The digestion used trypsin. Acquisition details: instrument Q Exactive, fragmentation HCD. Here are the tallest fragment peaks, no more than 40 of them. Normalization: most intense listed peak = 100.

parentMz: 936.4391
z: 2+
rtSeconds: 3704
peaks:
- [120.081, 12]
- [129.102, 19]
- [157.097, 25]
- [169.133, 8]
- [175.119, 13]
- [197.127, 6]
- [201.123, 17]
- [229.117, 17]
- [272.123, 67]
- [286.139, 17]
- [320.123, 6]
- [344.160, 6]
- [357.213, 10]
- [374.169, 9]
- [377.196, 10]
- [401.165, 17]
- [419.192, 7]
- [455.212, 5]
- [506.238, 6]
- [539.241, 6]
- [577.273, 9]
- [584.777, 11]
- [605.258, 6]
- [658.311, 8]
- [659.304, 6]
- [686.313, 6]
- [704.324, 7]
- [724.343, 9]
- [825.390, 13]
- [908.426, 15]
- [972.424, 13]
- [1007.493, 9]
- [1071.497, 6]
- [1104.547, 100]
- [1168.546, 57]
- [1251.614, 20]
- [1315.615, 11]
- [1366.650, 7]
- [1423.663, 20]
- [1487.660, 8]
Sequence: GVDLGDFPVM[Oxidation]TFAEAMR
Estimated confidence: 99%
Competing matches: none
Elemental formula: C82H126N20O26S2
Share of listed intensity explained: 93%
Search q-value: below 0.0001
Annotated peaks: 120.081 (F immonium) | 129.102 (a2) | 157.097 (b2) | 169.133 (int PV-CO) | 175.119 (y1) | 197.127 (int PV) | 201.123 (int DL-CO) | 229.117 (int DL) | 272.123 (b3) | 286.139 (int DLG) | 320.123 (int GDF) | 377.196 (y3) | 401.165 (int DLGD) | 419.192 (int FAEA) | 506.238 (y4) | 539.241 (b6-H2O) | 577.273 (y5) | 584.777 (y10++) | 658.311 (y11++) | 686.313 (b7-H2O) | 704.324 (b7) | 724.343 (y6) | 825.390 (y7) | 908.426 (y8-CH4SO) | 972.424 (y8) | 1007.493 (y9-CH4SO) | 1071.497 (y9) | 1104.547 (y10-CH4SO) | 1168.546 (y10) | 1251.614 (y11-CH4SO) | 1315.615 (y11) | 1366.650 (y12-CH4SO) | 1423.663 (y13-CH4SO) | 1487.660 (y13)